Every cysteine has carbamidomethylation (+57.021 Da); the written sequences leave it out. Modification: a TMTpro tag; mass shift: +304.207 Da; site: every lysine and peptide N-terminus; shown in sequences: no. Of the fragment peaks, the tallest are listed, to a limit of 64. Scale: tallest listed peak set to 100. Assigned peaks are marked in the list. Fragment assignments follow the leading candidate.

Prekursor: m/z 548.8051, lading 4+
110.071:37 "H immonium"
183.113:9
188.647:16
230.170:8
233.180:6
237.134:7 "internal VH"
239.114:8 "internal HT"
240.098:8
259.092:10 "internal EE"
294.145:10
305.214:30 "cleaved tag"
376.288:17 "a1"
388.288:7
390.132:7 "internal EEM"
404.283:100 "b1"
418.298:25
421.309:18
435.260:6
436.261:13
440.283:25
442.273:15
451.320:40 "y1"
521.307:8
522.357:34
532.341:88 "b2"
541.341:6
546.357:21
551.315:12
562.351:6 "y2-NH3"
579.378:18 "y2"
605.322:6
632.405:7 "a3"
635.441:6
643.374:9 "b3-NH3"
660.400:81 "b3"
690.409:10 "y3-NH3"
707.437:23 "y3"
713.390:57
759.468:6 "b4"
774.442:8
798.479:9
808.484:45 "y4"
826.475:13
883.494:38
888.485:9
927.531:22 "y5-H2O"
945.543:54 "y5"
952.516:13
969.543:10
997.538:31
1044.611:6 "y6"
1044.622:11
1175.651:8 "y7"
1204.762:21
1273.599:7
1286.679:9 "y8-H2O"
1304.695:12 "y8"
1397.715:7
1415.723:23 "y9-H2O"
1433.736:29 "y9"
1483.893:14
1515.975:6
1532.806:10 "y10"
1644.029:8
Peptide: VQQVEEMVHTQQK (0.99)
Mass error: -0.2 ppm | Share of listed intensity explained: 58% | Bond coverage: 12 of 12 | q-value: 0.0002 | Protein match: Palmdelphin (Palmd, Q4KM62) | Measured neutral mass: 2191.191 Da | Residues the ladder does not order: none

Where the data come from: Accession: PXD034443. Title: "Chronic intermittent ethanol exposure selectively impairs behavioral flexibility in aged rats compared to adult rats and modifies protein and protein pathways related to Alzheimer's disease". The material is from Rattus norvegicus. Sample details: material: hippocampus; time: aged (70 weeks old at start); tmt mix: ethanol gavage and water gavage rats; fraction: 23. Digestion: trypsin. For these measurements the instrument was Q Exactive HF.